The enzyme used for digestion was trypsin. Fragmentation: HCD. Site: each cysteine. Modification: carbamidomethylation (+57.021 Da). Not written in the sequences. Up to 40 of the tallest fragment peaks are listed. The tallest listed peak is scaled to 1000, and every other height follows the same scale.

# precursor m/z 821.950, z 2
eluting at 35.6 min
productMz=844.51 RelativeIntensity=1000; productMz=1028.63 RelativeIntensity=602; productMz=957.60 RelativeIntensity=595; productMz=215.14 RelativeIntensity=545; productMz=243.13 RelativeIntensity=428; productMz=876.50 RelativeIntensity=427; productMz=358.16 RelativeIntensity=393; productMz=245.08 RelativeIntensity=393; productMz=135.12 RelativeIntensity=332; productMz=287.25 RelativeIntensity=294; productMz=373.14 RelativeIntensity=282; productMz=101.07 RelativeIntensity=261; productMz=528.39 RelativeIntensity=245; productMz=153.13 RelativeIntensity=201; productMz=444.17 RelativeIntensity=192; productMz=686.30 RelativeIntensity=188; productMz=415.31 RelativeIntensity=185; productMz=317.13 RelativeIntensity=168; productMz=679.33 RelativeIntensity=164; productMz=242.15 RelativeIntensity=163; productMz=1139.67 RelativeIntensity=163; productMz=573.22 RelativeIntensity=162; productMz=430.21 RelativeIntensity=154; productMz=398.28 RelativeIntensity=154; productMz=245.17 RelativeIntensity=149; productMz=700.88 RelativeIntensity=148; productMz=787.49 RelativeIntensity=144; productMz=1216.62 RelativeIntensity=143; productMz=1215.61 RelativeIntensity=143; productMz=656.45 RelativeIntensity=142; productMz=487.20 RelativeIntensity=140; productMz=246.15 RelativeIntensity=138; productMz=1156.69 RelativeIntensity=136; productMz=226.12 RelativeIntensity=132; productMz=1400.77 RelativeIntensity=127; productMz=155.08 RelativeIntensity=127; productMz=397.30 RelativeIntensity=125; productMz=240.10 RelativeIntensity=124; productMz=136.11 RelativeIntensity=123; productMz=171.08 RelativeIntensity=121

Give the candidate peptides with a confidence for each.
IEDEQALGMQLQK(+6)K(+6) (0.99)

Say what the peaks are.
[(844.51, "y_7"), (1028.63, "y_9"), (957.60, "y_8"), (215.14, "a_2"), (243.13, "b_2"), (358.16, "b_3"), (245.08, "int. ED"), (135.12, "y_1-H2O"), (287.25, "y_2"), (373.14, "int. DEQ"), (101.07, "Q immonium"), (528.39, "y_4"), (153.13, "y_1"), (444.17, "int. DEQA"), (686.30, "b_6"), (415.31, "y_3"), (317.13, "int. GMQ"), (242.15, "int. QL"), (1139.67, "y_10-NH3"), (430.21, "int. LGMQ"), (398.28, "y_3-NH3"), (700.88, "y_12^2+"), (787.49, "y_6"), (656.45, "y_5"), (487.20, "b_4"), (1156.69, "y_10"), (1400.77, "y_12"), (397.30, "y_3-H2O"), (136.11, "y_1-NH3")]

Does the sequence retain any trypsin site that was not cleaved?
No site was missed.

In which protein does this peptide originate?
Myosin-4 (Myh4, Q5SX39), residues 1098 to 1111; it is shared, with other genes numbering 1.

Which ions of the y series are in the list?
y1, y2, y3, y4, y5, y6, y7, y8, y9, y10 and y12.

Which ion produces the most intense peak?
Identity of m/z 844.51: y_7 - the last 7 residues (GMQLQKK), charge 1+.